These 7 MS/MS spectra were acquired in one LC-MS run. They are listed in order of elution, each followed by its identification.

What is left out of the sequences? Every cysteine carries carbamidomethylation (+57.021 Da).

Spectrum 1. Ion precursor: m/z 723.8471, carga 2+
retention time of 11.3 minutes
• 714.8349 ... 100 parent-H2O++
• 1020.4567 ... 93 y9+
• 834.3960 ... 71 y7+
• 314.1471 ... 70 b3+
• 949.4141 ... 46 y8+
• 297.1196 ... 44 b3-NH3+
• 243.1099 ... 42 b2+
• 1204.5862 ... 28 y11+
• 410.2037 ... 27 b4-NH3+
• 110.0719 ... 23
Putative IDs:
1. QNALADSGEREEK: 0.90

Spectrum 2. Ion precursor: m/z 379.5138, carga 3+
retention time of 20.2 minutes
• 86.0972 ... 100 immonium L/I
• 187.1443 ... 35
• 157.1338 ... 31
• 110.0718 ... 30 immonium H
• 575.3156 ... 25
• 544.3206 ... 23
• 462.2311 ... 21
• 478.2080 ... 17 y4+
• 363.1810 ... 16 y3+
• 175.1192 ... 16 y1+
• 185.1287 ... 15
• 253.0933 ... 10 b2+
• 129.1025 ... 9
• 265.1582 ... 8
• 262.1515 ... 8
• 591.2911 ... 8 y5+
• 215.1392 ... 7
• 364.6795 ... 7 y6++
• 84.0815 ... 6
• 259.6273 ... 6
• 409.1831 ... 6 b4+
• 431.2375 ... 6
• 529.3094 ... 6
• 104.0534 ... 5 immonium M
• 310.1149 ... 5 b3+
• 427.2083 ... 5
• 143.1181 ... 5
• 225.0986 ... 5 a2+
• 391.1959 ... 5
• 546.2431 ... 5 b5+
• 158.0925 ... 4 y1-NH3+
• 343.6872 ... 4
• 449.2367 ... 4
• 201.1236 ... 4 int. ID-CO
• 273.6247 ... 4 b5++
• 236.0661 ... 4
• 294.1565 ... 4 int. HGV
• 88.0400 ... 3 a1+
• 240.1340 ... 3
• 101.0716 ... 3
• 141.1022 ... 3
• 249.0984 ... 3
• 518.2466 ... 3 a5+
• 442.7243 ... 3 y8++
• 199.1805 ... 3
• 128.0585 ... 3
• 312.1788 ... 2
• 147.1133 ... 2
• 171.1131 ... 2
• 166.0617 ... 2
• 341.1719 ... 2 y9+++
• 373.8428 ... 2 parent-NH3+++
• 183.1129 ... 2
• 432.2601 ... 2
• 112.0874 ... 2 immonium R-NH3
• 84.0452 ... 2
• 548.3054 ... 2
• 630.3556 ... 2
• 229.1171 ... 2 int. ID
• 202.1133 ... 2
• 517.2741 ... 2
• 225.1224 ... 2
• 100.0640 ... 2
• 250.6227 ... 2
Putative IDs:
1. DHGVHIDGMR: 0.99

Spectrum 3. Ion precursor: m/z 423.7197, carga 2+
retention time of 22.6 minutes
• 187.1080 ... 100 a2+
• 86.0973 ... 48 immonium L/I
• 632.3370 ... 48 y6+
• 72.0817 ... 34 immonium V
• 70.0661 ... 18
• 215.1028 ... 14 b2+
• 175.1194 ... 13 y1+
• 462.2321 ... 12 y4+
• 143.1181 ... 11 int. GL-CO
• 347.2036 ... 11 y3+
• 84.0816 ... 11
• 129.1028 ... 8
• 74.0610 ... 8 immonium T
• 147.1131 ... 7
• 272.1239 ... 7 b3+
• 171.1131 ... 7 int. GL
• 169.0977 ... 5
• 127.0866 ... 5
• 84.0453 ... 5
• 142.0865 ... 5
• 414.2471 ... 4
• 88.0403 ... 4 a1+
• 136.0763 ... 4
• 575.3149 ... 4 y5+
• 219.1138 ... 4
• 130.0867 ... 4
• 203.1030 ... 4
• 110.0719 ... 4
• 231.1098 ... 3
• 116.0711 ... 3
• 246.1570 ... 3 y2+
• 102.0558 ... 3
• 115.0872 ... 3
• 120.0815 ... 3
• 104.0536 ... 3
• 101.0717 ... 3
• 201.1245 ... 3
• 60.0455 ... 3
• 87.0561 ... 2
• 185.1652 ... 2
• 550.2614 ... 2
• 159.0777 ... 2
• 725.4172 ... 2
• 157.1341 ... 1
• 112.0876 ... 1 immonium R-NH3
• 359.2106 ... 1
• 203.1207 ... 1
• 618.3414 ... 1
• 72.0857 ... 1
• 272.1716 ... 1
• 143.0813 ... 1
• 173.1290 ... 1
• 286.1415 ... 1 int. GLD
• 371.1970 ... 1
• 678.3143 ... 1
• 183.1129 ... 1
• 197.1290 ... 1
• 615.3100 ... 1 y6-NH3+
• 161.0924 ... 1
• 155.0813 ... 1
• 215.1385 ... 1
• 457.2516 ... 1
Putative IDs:
1. DVGLDTAR: 0.99

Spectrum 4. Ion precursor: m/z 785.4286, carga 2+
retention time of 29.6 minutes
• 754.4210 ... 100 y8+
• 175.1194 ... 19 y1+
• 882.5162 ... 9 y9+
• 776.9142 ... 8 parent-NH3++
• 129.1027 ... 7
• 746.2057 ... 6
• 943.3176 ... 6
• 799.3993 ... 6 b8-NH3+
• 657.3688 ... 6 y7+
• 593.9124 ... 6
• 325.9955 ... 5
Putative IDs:
1. LGGFGQQKPGPGTVAR: 0.90

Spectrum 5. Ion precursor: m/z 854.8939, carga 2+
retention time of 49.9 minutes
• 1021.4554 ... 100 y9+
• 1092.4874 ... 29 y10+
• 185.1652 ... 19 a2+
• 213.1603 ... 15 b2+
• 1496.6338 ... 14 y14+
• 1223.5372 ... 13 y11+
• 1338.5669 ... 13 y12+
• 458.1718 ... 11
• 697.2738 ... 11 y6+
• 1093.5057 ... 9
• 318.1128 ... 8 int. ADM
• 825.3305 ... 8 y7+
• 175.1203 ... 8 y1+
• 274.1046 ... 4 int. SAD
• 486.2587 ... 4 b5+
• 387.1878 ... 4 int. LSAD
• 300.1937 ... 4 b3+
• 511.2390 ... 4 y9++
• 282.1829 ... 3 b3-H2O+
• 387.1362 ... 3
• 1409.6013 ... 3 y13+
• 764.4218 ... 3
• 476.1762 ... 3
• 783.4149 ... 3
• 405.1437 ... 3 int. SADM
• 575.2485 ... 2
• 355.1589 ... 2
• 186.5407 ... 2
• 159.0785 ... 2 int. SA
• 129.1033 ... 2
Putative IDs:
1. VLSADMAPVQSSCGMR: 0.99

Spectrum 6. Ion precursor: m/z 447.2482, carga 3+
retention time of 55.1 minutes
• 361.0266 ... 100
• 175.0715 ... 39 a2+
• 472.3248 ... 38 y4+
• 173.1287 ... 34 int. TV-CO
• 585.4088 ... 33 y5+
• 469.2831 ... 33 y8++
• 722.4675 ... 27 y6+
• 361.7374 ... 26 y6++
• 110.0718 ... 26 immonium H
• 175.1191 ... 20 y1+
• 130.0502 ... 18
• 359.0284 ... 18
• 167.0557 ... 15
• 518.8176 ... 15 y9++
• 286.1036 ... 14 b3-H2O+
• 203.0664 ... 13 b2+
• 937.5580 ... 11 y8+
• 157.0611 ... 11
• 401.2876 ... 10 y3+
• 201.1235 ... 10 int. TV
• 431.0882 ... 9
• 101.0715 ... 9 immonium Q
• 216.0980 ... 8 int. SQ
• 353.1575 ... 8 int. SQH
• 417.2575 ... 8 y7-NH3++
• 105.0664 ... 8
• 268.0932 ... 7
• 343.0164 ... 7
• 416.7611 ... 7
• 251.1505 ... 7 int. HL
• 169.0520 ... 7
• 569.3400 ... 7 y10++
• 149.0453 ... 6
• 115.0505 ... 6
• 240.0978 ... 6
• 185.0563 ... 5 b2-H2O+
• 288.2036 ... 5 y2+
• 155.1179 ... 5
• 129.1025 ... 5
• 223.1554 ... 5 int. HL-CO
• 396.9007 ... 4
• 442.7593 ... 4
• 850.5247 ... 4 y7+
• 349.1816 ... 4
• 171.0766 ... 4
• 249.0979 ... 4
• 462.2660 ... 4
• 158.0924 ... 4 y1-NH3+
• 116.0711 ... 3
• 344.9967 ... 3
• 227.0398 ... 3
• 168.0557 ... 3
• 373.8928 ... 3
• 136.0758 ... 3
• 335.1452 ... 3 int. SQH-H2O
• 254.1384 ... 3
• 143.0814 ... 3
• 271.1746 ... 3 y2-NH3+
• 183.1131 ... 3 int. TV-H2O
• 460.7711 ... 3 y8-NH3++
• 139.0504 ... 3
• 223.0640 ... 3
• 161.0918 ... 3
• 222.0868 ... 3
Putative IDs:
1. DSTVSQHLALLR: 0.99

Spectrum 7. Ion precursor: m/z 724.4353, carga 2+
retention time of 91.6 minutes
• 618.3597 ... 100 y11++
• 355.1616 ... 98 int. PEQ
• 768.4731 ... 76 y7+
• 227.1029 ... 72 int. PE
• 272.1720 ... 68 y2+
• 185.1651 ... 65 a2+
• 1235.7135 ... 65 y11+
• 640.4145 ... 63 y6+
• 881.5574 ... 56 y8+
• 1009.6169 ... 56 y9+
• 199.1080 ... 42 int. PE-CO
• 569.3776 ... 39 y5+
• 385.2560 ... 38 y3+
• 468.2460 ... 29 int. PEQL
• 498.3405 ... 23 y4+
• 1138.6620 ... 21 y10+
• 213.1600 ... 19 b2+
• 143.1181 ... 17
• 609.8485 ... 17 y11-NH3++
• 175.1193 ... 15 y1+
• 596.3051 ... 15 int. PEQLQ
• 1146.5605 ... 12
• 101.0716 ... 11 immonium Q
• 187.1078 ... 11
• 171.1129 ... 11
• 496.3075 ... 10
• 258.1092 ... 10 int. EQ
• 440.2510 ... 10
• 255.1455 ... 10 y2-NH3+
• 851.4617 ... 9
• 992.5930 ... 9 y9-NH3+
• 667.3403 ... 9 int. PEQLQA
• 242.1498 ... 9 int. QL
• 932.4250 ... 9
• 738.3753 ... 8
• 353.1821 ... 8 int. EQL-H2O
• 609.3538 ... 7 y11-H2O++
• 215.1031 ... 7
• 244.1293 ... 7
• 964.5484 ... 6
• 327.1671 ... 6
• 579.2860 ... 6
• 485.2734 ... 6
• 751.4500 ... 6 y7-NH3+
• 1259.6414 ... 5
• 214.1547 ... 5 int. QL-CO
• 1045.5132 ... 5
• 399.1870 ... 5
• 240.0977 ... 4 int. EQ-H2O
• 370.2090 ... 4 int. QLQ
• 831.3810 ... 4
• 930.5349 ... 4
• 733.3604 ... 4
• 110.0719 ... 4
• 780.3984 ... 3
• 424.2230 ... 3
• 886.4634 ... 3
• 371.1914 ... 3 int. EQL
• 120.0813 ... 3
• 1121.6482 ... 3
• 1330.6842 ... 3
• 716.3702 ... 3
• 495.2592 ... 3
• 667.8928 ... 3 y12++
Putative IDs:
1. LVPEQLQAALLPR: 0.99

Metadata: Species sampled: Paracoccus denitrificans PD1222. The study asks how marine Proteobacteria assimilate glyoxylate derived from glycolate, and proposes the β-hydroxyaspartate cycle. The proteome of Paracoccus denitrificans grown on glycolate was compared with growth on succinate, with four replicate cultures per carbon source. Mid-exponential cells in minimal medium with succinate or glycolate; SDS lysis with heat and sonication, TCEP reduction, iodoacetamide alkylation, SP3 cleanup, trypsin digestion, C18 desalting; LC-MS/MS on Q Exactive. Recorded for this sample: strain: PD1222; material: cells; time: mid-exponential phase; extract: SDS lysate, tryptic peptides (SP3). The sample was digested using trypsin. Spectra were acquired on Q Exactive.